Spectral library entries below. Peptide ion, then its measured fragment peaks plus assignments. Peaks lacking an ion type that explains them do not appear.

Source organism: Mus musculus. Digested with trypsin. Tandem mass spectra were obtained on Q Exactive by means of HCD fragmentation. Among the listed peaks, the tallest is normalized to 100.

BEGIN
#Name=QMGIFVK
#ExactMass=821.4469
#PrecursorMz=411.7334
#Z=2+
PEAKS
[72.081, 22](immonium V) [84.045, 5](immonium Q-NH3) [84.081, 14](immonium K-NH3) [86.097, 100](immonium L/I)
[101.071, 3](a1) [104.053, 8](immonium M) [120.081, 20](immonium F) [129.102, 18](y1-H2O)
[130.086, 16](y1-NH3) [147.113, 28](y1) [233.167, 2](int. IF-CO) [246.183, 10](y2)
[261.162, 7](int. IF) [317.130, 10](b3) [393.252, 10](y3) [430.215, 5](b4)
[506.333, 13](y4)
END
Probability correct: 85%

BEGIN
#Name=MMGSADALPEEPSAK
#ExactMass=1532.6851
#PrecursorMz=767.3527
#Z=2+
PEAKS
[129.103, 13](y1-H2O) [130.086, 8](y1-NH3) [147.113, 15](y1) [218.151, 6](y2)
[227.103, 6](int. PE) [235.094, 42](a2) [263.088, 26](b2) [320.110, 10](b3)
[331.124, 7](int. GSAD) [356.145, 9](int. PEE) [389.131, 6](b4-H2O) [402.234, 47](y4)
[407.143, 8](b4) [513.259, 7](y5-H2O) [646.228, 7](b7-H2O) [739.366, 9](y7-H2O)
[757.373, 100](y7) [777.320, 7](b8) [870.456, 26](y8) [941.495, 15](y9)
[1056.509, 22](y10) [1127.549, 8](y11) [1128.549, 9](y11 13C)
END
Probability correct: 99%